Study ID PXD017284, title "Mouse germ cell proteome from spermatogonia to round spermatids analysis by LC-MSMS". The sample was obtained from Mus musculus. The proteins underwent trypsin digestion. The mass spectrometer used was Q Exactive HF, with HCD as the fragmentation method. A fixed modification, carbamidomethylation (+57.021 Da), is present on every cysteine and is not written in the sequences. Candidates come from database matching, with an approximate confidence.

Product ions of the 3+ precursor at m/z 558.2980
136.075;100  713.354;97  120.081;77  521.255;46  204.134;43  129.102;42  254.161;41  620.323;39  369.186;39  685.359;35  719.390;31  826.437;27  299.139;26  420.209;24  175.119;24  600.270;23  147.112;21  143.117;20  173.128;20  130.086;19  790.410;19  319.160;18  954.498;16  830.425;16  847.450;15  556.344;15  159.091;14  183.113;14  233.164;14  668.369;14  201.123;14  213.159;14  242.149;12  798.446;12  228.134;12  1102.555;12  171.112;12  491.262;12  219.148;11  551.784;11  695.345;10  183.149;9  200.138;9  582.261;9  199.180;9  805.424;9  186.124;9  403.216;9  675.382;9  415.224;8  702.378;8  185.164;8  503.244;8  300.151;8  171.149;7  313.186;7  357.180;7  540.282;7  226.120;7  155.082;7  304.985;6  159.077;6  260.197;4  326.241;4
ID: RPN(deam)SGSLIQVVTTDGK (fairly high)
Theoretical neutral mass: 1671.8792 Da; Precursor mass error: -4.2 ppm; Backbone bonds with an ion: 12 of 15; Protein's organism: Mus musculus; Observed mass: 1671.872 Da; Residues whose order the peaks leave open: R1-P2, S4-S6
Fragment assignments:
y1-H2O 129.102
y1-NH3 130.086
y1 147.112
internal SL-CO 173.128
internal SL-H2O 183.113
y2-H2O 186.124
internal QV-CO 200.138
internal SL 201.123
y2 204.134
internal QV 228.134
internal IQ 242.149
b2 254.161
y3 319.160
b7^2 357.180
b3 369.186
y8-H2O^2 415.224
y4 420.209
y5-H2O 503.244
y5 521.255
b6-H2O 582.261
b6 600.270
y6 620.323
a7 685.359
b7-H2O 695.345
b7 713.354
y7 719.390
a8 798.446
b8 826.437
y8-NH3 830.425
y8 847.450
b9 954.498